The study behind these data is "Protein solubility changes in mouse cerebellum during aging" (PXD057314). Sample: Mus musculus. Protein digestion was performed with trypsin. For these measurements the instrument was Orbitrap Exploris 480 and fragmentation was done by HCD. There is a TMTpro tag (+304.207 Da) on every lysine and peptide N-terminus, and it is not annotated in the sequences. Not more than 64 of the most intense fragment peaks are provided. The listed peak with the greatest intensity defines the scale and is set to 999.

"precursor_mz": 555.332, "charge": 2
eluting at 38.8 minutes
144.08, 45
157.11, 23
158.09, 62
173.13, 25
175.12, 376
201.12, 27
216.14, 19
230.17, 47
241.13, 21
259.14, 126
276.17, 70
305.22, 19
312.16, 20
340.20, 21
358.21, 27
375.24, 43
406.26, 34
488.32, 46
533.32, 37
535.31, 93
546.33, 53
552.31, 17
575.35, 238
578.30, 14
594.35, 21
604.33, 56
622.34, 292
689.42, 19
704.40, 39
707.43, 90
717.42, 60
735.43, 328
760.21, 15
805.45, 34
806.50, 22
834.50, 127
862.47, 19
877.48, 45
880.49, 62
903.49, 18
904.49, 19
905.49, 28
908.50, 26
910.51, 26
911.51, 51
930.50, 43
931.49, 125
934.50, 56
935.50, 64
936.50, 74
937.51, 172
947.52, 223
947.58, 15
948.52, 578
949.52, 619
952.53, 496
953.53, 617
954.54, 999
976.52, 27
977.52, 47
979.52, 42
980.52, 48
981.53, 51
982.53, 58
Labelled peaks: {"y1": 175.12, "y2": 276.17, "y3": 375.24, "y4": 488.32, "y5": 575.35, "y6": 704.40, "b1": 406.26, "b2": 535.31, "b3": 622.34, "b4": 735.43, "b5": 834.50, "y1-H2O": 157.11, "y1-NH3": 158.09, "y2-NH3": 259.14, "y3-NH3": 358.21, "b3-H2O": 604.33, "b4-H2O": 717.42, "a3": 594.35, "a4": 707.43, "a5": 806.50, "parent-H2O++": 546.33, "cleaved tag": 305.22}
Proposed peptide: TESLVTR
Posterior probability: 99%
Formula: C41[13C]7H85N11[15N]2O16
Theoretical neutral mass: 1108.6413 Da
Share of listed intensity explained: 31%
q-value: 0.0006
Source protein: Amino acid transporter heavy chain SLC3A2 (Slc3a2, P10852)
Protein positions: 309-315
Species: Mus musculus
Order not shown by the fragments: none